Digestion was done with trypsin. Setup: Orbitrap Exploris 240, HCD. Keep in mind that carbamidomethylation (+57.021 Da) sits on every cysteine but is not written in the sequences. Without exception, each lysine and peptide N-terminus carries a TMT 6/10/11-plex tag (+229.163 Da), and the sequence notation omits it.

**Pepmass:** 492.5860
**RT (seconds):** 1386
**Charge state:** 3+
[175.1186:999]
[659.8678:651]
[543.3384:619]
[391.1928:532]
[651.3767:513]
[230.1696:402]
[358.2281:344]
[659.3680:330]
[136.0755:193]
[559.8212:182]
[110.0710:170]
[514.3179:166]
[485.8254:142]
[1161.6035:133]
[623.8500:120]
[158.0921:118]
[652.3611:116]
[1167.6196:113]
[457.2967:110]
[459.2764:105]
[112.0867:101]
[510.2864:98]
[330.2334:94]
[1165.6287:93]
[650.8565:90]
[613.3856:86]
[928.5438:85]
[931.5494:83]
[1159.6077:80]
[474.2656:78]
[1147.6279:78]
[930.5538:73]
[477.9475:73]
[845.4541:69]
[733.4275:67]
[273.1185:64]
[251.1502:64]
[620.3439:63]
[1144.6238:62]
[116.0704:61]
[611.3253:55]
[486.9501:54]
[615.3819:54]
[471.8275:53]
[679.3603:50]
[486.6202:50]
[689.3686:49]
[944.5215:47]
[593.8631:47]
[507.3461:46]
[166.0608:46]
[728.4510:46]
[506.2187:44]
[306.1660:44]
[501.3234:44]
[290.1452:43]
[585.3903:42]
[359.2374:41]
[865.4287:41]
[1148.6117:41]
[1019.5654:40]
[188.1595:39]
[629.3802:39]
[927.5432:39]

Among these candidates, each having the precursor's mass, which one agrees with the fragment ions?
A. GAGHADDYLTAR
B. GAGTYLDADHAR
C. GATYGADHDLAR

C, i.e. GATYGADHDLAR.

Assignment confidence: almost certain, 99%
Interpreted peaks: 175.1186 y1, 359.2374 y3, 474.2656 y4, 611.3253 y5, 306.1660 y5^2+, 358.2281 b2, 459.2764 b3, 679.3603 b5, 865.4287 b7, 158.0921 y1-17, 330.2334 a2, 110.0710 imm. H, 112.0867 imm. R-17, 136.0755 imm. Y, 230.1696 cleaved tag
Likely co-fragmented peptide: QVGVKDTDR (3+), giving 290.1452 y2, 391.1928 y3, 457.2967 b2, 506.2187 y4, 514.3179 b3, 613.3856 b4, 1019.5654 y7